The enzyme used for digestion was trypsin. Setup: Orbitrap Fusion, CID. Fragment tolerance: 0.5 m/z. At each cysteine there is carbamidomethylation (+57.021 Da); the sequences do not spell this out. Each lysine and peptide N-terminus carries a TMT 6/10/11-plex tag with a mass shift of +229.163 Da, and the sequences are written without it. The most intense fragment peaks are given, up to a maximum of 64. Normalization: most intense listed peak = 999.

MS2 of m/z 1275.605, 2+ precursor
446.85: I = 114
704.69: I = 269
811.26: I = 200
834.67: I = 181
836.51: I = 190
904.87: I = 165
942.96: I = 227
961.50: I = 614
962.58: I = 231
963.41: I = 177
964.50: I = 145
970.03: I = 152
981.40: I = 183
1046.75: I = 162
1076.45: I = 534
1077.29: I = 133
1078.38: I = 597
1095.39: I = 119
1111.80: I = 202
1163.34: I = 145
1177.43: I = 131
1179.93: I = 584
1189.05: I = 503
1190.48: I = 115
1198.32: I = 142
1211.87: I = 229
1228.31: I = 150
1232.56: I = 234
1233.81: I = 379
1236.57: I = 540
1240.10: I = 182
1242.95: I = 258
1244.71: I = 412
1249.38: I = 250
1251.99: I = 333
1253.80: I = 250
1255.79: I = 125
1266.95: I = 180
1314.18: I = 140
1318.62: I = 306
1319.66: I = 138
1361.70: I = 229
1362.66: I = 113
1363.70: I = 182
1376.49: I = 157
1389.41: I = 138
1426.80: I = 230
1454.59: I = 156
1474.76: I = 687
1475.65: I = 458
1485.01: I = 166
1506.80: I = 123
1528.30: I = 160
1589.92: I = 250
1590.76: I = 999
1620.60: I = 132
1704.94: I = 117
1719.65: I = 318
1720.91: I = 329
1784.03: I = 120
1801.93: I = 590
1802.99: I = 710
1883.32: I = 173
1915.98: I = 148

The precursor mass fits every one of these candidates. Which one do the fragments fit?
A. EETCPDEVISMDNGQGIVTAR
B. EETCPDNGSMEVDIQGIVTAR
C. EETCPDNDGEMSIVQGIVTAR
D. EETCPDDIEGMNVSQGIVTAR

D; EETCPDDIEGMNVSQGIVTAR. Series b and y, matched ions: 8 for A, 6 for B, 8 for C and 14 for D.

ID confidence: 99%
Matched peaks:
b6	961.50
b6 13C	962.58
y18^2	981.40
b7	1076.45
b7 13C	1077.29
y12	1232.56
prec-H2O^2	1266.95
b9	1318.62
b9 13C	1319.66
y13	1361.70
y13 13C	1362.66
y14	1474.76
y14 13C	1475.65
b11	1506.80
y15	1589.92
b12	1620.60
y16	1704.94
b13	1719.65
y17	1801.93
y17 13C	1802.99